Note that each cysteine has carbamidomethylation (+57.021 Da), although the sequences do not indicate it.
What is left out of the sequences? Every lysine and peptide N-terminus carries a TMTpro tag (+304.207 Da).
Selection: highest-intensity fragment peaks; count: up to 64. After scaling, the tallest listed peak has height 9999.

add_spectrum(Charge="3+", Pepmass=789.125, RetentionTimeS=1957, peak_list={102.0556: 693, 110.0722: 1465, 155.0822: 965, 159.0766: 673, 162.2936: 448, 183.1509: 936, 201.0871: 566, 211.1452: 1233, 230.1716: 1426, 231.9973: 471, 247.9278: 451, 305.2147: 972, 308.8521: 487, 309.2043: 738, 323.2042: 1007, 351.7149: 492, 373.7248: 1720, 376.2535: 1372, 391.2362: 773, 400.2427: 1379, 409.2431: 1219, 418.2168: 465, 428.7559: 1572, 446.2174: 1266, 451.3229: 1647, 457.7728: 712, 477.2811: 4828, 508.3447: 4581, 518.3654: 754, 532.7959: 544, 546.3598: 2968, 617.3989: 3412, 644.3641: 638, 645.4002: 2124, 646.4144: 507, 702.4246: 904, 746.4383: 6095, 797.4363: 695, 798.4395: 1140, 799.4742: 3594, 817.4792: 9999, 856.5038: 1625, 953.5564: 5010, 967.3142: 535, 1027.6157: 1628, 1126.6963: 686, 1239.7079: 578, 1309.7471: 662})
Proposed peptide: AGLAEAPLVTGQPGPGHGK
Reliability: 99%
Theoretical neutral mass: 2364.3411 Da; Share of listed intensity explained: 83%; Bonds covered: 14 of 18; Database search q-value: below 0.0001; Protein match: Phosphatidylinositol 4-phosphate 5-kinase type-1 gamma (Pip5k1c, O70161)
Ions assigned: 102.0556 [Imm-E] | 110.0722 [Imm-H] | 155.0822 [PG internal] | 159.0766 [TG internal] | 183.1509 [PL-CO internal] | 201.0871 [AE internal] | 211.1452 [PL internal] | 305.2147 [cleaved tag] | 323.2042 [y(3)^2] | 351.7149 [y(4)^2] | 376.2535 [b(1)] | 400.2427 [y(5)^2] | 428.7559 [y(6)^2] | 446.2174 [PGPGH internal] | 451.3229 [y(1)] | 477.2811 [y(7)^2] | 508.3447 [y(2)] | 518.3654 [a(3)] | 532.7959 [y(8)-NH3^2] | 546.3598 [b(3)] | 617.3989 [b(4)] | 645.4002 [y(3)] | 702.4246 [y(4)] | 746.4383 [b(5)] | 799.4742 [y(5)] | 817.4792 [b(6)] | 856.5038 [y(6)] | 953.5564 [y(7)] | 1027.6157 [b(8)] | 1126.6963 [b(9)]

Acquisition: The sample was taken from Mus musculus. Recorded for this sample: material: medial prefrontal cortex. Enzyme used for proteolysis: trypsin. Mass spectrometer used: Orbitrap Fusion Lumos.